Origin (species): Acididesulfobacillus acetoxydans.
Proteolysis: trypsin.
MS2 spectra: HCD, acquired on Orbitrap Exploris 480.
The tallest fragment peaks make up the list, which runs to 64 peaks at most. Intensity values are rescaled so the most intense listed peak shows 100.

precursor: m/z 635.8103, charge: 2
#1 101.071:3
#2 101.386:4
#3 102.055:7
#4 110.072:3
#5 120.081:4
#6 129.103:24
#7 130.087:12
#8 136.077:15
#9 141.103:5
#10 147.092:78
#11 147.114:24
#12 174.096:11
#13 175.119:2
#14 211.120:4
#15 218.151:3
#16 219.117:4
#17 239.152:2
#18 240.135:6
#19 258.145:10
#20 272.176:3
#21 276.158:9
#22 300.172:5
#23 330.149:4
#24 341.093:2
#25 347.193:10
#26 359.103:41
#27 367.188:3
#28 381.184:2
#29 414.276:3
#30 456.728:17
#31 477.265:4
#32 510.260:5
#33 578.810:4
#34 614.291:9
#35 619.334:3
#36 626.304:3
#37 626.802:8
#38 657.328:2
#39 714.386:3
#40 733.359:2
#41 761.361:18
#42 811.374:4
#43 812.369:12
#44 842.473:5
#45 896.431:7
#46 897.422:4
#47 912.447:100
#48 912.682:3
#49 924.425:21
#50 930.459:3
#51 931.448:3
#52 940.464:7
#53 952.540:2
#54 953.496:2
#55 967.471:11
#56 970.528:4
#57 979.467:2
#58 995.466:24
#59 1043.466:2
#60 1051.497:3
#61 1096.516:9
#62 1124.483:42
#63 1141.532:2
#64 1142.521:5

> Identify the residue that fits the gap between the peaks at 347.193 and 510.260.
The separation is 163.067, consistent with tyrosine (Y) at residue mass 163.063.

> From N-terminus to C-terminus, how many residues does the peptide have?
10 residues in total.

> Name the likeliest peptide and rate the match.
AREQEFYAEK - secure

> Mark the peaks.
immonium Q = 101.071, immonium E = 102.055, immonium F = 120.081, y1-H2O = 129.103, y1-NH3 = 130.087, immonium Y = 136.077, y1 = 147.114, b2-NH3 = 211.120, y2-H2O = 258.145, y2 = 276.158, y3 = 347.193, b6++ = 381.184, y4 = 510.260, b5 = 614.291, precursor-H2O++ = 626.802, y5 = 657.328, b6 = 761.361, y7-H2O = 896.431, b7 = 924.425, a8 = 967.471, b8 = 995.466, y8 = 1043.466

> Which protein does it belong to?
CxxC-x17-CxxC domain protein (DEACI_1344, A0A8S0XBB4), residues 20 to 29.

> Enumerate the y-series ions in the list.
y1, y2, y3, y4, y5 and y8.

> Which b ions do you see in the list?
b5, b6, b7 and b8.

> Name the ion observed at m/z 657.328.
The signal at m/z 657.328 is annotated y5: the last 5 residues (FYAEK), charge 1+.